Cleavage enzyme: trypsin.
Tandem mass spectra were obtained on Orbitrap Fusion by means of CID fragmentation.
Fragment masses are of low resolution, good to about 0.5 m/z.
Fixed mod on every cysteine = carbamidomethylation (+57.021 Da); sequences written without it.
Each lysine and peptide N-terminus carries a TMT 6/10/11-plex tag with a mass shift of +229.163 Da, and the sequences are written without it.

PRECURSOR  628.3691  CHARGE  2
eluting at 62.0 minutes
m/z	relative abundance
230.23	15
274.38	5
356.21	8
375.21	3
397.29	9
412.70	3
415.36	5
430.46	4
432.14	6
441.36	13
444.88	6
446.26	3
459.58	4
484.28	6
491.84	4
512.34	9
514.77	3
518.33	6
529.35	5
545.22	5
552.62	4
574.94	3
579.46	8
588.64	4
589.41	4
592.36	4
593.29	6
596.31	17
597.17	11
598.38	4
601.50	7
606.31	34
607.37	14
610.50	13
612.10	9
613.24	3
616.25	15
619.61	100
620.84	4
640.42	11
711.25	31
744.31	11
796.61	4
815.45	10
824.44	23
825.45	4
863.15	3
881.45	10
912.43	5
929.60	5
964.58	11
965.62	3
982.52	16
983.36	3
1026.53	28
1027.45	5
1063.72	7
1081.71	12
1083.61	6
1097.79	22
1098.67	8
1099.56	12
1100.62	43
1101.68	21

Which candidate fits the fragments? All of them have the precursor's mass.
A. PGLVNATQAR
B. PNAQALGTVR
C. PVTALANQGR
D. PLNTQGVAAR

PNAQALGTVR, candidate B. The counts of b and y ions that match are 3 for A, 16 for B, 6 for C and 3 for D.

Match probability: 0.99
Identified fragments: 375.21 -> y3, 432.14 -> y4, 441.36 -> b2, 484.28 -> a3, 512.34 -> b3, 545.22 -> y5, 616.25 -> y6, 619.61 -> prec-H2O²⁺, 640.42 -> b4, 711.25 -> b5, 744.31 -> y7, 815.45 -> y8, 824.44 -> b6, 825.45 -> b6 isotope, 881.45 -> b7, 912.43 -> y9-NH3, 929.60 -> y9, 964.58 -> b8-H2O, 982.52 -> b8, 983.36 -> b8 isotope, 1063.72 -> b9-H2O, 1081.71 -> b9